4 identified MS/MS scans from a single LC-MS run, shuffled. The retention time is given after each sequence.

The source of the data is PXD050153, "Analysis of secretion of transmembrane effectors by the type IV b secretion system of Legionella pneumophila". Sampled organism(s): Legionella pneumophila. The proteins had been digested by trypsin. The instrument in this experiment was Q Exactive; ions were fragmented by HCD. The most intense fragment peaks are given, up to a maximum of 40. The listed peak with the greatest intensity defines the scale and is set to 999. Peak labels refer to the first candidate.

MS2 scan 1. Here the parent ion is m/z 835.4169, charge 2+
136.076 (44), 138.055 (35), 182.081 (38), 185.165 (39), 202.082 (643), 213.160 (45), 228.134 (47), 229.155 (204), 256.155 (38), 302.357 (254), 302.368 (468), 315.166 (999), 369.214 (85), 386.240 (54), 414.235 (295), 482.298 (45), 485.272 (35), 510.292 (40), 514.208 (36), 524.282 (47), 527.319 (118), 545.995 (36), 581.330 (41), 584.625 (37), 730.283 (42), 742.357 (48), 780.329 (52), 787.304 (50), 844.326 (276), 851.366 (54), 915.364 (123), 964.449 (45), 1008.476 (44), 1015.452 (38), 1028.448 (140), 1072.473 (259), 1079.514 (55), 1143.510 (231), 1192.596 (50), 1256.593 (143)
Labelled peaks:
  315.166 b3
  202.082 b2
  414.235 b4
  1072.473 y11
  1143.510 y12
  229.155 y2
  1256.593 y13
  527.319 b5
  1079.514 y12-CH4SO
  386.240 a4
  1192.596 y13-CH4SO
  742.357 y7
  524.282 y5
  228.134 internal-NL
  213.160 internal-LV
  1008.476 y11-CH4SO
  581.330 b6-NH3
  510.292 b5-NH3
  185.165 internal-LV-CO
  1015.452 y10
Peptide call: SNLVLAGGTDAM(+15.99)SHAPL
Assignment confidence: 99%
Elution time: 30.8 minutes

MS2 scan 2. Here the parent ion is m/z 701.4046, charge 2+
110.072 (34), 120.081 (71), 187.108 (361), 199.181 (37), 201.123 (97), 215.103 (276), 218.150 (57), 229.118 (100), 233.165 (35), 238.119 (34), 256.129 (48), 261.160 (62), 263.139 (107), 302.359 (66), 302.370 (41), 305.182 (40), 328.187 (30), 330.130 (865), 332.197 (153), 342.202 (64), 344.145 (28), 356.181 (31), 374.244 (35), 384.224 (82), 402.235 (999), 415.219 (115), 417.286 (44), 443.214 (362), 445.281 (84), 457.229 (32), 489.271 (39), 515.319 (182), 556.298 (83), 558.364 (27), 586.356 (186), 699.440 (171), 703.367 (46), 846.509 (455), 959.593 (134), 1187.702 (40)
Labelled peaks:
  402.235 y4
  330.130 b3
  846.509 y8
  443.214 b4
  187.108 a2
  215.103 b2
  586.356 y6
  515.319 y5
  699.440 y7
  332.197 internal-FIA
  959.593 y9
  415.219 a4
  229.118 internal-DL
  201.123 y2-NH3
  445.281 internal-IFIA
  556.298 b5
  384.224 y4-H2O
  120.081 immonium F
  342.202 internal-DLI
  261.160 internal-IF
  218.150 y2
  256.129 internal-PSA
  703.367 b6
  305.182 y3
  1187.702 y11
  489.271 internal-DLIF
  233.165 internal-IF-CO
  374.244 internal-LIF
  238.119 internal-PSA-H2O
  328.187 internal-VDL
Peptide call: DVDLIFIAIPSAK
Assignment confidence: 99%
Elution time: 50.2 minutes

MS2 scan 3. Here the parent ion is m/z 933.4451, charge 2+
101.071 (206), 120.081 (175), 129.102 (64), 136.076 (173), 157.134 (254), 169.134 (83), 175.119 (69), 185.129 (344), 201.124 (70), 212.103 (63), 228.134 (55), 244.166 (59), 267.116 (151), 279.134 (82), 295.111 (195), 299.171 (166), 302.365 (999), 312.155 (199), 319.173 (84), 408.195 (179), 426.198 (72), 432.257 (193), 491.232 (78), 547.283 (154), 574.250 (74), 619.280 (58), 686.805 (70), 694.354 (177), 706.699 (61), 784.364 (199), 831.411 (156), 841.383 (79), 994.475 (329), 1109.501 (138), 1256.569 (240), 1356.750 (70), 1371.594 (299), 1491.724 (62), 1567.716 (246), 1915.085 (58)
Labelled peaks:
  185.129 b2
  994.475 y8
  1371.594 y11
  157.134 a2
  1567.716 y13
  1256.569 y10
  312.155 internal-PVD
  784.364 y13++
  432.257 y4
  694.354 y6
  120.081 immonium F
  136.076 immonium Y
  299.171 b3
  831.411 y7
  547.283 y5
  1109.501 y9
  319.173 y3
  841.383 y14++
  574.250 internal-PVDFD
  426.198 internal-NPVD
  201.124 internal-LS
  175.119 y1
  212.103 internal-NP
  228.134 internal-LN
Peptide call: ALNPVDFDYHFDLSGR
Assignment confidence: 99%
Elution time: 42.7 minutes

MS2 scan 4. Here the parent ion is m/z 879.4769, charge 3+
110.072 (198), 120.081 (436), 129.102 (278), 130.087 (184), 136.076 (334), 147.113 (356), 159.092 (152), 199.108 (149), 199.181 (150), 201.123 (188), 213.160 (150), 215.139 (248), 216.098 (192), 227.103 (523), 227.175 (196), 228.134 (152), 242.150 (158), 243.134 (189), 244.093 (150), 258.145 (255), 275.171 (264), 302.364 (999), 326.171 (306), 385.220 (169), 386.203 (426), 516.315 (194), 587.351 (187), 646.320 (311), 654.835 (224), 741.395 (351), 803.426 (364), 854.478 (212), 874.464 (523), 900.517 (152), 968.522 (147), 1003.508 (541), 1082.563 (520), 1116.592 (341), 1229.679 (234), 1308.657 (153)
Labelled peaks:
  1003.508 y9
  227.103 internal-PE
  874.464 y8
  1082.563 b9
  386.203 y3-NH3
  803.426 y7
  147.113 y1
  741.395 b6
  1116.592 y10
  136.076 immonium Y
  646.320 b11-NH3++
  326.171 internal-PEV
  129.102 y1-H2O
  275.171 y2
  258.145 y2-NH3
  215.139 internal-LE-CO
  1229.679 y11
  654.835 b11++
  854.478 b7
  110.072 immonium H
  227.175 internal-LI
  516.315 y4
  243.134 internal-LE
  587.351 y5
  130.087 y1-NH3
  385.220 y3-H2O
  242.150 internal-LQ
  1308.657 b11
  228.134 internal-IN
  213.160 b2
  199.181 internal-LI-CO
  199.108 internal-PE-CO
  968.522 b8
Peptide call: VIHDYLINNPEVLLEASQ(+0.98)ALQQK
Assignment confidence: 90%
Elution time: 49.5 minutes